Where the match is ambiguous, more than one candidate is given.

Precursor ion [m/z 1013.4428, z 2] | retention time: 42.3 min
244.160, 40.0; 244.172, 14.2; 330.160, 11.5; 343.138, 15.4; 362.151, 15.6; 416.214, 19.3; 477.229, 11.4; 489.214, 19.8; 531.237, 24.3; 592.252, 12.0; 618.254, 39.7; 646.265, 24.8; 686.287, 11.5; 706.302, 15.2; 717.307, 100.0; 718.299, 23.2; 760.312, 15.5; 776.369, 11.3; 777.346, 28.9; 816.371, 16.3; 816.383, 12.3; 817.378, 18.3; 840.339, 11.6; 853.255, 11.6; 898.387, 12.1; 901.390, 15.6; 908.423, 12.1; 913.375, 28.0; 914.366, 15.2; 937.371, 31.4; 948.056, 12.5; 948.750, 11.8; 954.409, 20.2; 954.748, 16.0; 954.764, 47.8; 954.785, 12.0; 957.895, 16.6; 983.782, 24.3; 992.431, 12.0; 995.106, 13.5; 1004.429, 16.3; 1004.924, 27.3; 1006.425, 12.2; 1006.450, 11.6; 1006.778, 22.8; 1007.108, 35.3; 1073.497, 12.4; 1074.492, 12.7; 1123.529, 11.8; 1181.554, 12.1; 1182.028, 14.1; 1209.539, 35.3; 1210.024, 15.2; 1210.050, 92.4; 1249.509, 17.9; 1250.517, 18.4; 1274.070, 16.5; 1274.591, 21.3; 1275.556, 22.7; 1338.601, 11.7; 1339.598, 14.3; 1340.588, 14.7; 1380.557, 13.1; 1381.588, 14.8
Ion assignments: 416.214 [y_4], 531.237 [y_5], 646.265 [y_6], 717.307 [y_7], 816.371 [y_8], 1249.509 [y_11], 913.375 [y_16^2+], 477.229 [b_4], 592.252 [b_5], 706.302 [b_6], 777.346 [b_7], 937.371 [b_8], 760.312 [b_7-NH3], 1004.429 [precursor-H2O^2+], 1004.924 [precursor-NH3^2+], 1250.517 [y_11 13C]
Interpretation: ISFEDNAC[Carbamidomethyl]C[Carbamidomethyl]IVADDGDPK (prob. 0.90)
PTMs: carbamidomethylation on C8 and carbamidomethylation on C9 | Theoretical neutral mass: 2024.8456 Da | Precursor error: +12.6 ppm | Intensity explained: 31% | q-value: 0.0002 | Organism: Candidatus Lokiarchaeum | Order taken from the database: I1-S2, F3-E4, C9-I10, G15-K18

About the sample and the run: Taxon: Candidatus Lokiarchaeum ossiferum. Sample conditions: material: formaldehyde-crosslinked cell lysate; treatment: IgG beads (control); extract: immunoprecipitation, on-bead digest. Peptides were generated by digestion with trypsin. The instrument was timsTOF HT.